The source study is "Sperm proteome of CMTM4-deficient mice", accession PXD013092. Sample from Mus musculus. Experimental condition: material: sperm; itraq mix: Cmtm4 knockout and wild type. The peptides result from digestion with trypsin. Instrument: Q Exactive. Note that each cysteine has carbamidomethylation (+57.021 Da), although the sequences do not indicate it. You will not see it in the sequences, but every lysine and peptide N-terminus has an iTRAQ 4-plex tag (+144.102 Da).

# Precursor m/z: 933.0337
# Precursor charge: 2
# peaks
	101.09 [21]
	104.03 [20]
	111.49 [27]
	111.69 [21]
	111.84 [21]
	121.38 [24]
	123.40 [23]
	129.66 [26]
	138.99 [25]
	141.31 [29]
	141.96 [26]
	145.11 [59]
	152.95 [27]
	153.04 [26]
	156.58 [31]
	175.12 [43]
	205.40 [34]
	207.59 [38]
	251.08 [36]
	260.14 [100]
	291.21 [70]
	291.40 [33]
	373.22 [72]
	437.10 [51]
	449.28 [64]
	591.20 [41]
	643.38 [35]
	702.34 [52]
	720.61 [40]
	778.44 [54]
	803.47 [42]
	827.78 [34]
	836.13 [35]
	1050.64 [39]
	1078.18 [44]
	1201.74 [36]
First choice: DLVDDLKSELTGK
Conf.: 0.99
Elemental formula: C73[13C]9H141N18[15N]3O27
Calculated mass: 1864.0519 Da
Precursor mass error: +0.5 ppm
Intensity explained: 39%
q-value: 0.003
Protein match: Annexin A5 (Anxa5, P48036)
Location: 62-74
Organism: Mus musculus
Neutral mass: 1864.053 Da
Ion assignments: whole tag 145.11, b1 260.14, y1 291.21, b2 373.22, y3 449.28, b5 702.34, y6 778.44, y12^2 803.47, y7 1050.64